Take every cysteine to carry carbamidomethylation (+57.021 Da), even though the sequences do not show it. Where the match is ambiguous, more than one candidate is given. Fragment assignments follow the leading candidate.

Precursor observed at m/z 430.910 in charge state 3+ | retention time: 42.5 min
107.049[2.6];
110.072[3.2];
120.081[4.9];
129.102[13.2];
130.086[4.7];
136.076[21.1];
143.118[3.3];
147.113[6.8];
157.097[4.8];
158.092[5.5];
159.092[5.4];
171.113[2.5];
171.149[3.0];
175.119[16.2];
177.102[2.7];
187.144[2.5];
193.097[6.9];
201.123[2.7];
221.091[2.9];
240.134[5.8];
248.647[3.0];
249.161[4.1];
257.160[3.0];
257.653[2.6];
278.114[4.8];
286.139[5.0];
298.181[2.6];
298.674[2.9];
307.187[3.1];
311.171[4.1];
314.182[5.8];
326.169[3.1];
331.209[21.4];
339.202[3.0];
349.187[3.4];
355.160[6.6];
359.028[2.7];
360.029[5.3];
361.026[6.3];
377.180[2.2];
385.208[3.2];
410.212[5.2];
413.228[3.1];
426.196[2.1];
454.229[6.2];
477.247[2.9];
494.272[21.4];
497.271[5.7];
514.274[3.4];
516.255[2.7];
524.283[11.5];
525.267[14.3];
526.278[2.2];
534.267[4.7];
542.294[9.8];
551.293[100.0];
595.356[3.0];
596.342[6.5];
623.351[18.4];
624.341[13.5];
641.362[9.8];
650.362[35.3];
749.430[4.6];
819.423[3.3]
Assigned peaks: 551.29 y5 | 650.36 y6 | 331.21 y3 | 494.27 y4 | 136.08 Y immonium | 623.35 b6-H2O | 175.12 y1 | 525.27 b5-NH3 | 624.34 b6-NH3 | 129.10 VG-CO internal | 524.28 b5-H2O | 641.36 b6 | 542.29 b5 | 193.10 GY-CO internal | 355.16 b3-NH3 | 454.23 b4-NH3 | 240.13 b2-NH3 | 314.18 y3-NH3 | 158.09 y1-NH3 | 286.14 DVA internal | 120.08 b2-H2O++ | 157.10 VG internal | 278.11 GYG internal | 534.27 y5-NH3 | 749.43 y7 | 143.12 VA-CO internal | 385.21 DVAV internal | 257.16 b2 | 477.25 y4-NH3 | 221.09 GY internal | 171.11 VA internal | 377.18 VGYG internal
ID: QKDVAVVGYGVR - 99%
Monoisotopic mass: 1289.7092 Da
Backbone bonds with an ion: 7 of 11
Source protein: Alpha-2-macroglobulin family N-region (PBR_0909, D8DVA9)
Stretches of unproven order: Q1-K2, D3-A5, G10-V11

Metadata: Sample from Segatella baroniae B14. Enzyme: trypsin. Acquisition: HCD on Q Exactive HF.